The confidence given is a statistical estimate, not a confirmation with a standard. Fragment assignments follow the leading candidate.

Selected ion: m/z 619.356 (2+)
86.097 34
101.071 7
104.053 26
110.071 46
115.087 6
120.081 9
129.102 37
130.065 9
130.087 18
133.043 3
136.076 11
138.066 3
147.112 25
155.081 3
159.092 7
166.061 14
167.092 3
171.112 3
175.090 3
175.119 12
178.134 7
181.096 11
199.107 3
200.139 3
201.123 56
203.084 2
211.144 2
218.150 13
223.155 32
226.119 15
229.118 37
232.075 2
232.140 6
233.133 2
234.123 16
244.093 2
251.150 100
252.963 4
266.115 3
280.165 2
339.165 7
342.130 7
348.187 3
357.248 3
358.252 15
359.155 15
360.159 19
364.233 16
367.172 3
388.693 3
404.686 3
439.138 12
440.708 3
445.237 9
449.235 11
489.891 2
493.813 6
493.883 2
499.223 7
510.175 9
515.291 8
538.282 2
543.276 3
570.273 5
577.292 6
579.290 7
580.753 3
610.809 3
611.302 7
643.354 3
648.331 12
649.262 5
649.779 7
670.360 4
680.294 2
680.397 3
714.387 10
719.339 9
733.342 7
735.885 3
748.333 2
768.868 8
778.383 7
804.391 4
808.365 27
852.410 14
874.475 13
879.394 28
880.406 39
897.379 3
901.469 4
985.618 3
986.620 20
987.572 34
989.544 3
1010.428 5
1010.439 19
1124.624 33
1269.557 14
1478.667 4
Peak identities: immonium L/I = 86.097, immonium H = 110.071, immonium F = 120.081, y1-H2O = 129.102, y1-NH3 = 130.087, y1 = 147.112, y2-H2O = 200.139, y2-NH3 = 201.123, y2 = 218.150, a2 = 223.155, b2 = 251.150, b3 = 364.233, b8-H2O^2+ = 445.237, y6 = 680.397, y8 = 874.475, y9 = 987.572, y10 = 1124.624
Peptide: LHLGHTFTLAK
Probability correct: 99%
Modifications: none | Elemental formula: C58H92N16O14 | Theoretical neutral mass: 1236.6979 Da | Cleavages seen: 6 of 10 | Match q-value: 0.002 | Protein match: leucine--tRNA ligase (NEMVEDRAFT_v1g107088, A7S765) | Position in protein: 58-68 | Organism: Nematostella vectensis | Precursor neutral mass: 1236.697 Da

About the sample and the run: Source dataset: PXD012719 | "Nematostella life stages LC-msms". Organism: Nematostella vectensis. Protein cleavage by trypsin. Analysis was carried out on Q Exactive. Charge deconvolution was applied to those fragments whose charge was readable.